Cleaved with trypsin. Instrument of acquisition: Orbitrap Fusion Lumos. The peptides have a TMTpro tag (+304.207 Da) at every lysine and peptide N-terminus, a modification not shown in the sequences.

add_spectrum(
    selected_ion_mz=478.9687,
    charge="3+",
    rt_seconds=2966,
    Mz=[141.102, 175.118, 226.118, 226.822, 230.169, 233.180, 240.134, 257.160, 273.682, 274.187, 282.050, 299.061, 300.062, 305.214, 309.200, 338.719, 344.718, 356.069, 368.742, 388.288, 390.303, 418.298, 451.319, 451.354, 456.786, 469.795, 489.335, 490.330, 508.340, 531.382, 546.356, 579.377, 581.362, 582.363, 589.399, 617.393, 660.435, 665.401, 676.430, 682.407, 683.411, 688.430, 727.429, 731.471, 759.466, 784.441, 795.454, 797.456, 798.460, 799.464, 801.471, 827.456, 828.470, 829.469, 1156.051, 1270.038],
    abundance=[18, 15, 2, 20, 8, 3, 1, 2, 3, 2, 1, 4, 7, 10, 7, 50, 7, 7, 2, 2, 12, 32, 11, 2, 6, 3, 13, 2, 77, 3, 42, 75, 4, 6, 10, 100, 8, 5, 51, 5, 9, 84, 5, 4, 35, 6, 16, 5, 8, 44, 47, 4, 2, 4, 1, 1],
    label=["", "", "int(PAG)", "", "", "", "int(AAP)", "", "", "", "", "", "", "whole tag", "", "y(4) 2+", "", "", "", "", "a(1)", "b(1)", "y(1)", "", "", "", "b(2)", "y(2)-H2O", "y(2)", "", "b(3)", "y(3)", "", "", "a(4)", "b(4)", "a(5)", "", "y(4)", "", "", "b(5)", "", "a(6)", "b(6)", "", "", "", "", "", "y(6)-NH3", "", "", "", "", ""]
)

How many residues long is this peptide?
10 residues long.

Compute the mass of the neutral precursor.
The calculation (m/z − 1.00728) × 3 returns 1433.884 Da.

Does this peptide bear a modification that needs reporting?
No, none to report.

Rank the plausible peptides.
- IAGAAAPAGK	99%

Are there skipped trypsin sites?
No.

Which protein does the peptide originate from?
Succinate--CoA ligase [ADP-forming] subunit alpha (sucD, Q6MGW0), residues 234 to 243.

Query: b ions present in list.
b1, b2, b3, b4, b5 and b6.

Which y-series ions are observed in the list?
y1, y2, y3 and y4.